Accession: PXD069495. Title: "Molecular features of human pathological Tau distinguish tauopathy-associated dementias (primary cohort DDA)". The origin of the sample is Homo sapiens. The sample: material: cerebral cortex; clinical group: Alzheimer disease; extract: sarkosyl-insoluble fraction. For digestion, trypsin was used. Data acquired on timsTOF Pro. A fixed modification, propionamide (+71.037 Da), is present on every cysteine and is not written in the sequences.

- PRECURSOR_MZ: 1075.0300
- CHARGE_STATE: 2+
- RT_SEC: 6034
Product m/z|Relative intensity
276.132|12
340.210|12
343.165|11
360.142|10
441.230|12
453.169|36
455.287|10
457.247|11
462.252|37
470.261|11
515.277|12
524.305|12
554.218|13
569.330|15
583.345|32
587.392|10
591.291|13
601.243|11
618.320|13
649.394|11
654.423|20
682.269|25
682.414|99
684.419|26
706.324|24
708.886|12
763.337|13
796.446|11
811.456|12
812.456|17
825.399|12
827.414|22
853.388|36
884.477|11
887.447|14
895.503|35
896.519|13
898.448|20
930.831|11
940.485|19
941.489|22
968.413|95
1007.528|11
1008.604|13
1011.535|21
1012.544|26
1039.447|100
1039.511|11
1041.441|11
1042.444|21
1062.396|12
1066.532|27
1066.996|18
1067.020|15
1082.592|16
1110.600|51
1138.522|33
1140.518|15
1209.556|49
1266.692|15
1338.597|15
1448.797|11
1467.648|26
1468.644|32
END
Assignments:
  462.252 y3
  591.291 y4
  706.324 y5
  853.388 y6
  968.413 y7
  1039.447 y8
  1138.522 y9
  1209.556 y10
  1338.597 y11
  1467.648 y12
  455.287 b4
  583.345 b5
  682.414 b6
  811.456 b7
  1011.535 b9
  1110.600 b10
  654.423 a6
  470.261 int LLDQ
  1012.544 b9 M+1
  1468.644 y12 M+1
Candidate: ILLDQVEEAVADFDECIR - 0.99
Formula: C93H149N23O33S; Theoretical neutral mass: 2148.0409 Da; Error: +2.1 ppm; Matched intensity: 52%; Observed mass: 2148.045 Da; Order not fixed by the main ion series: I1-D4, C16-R18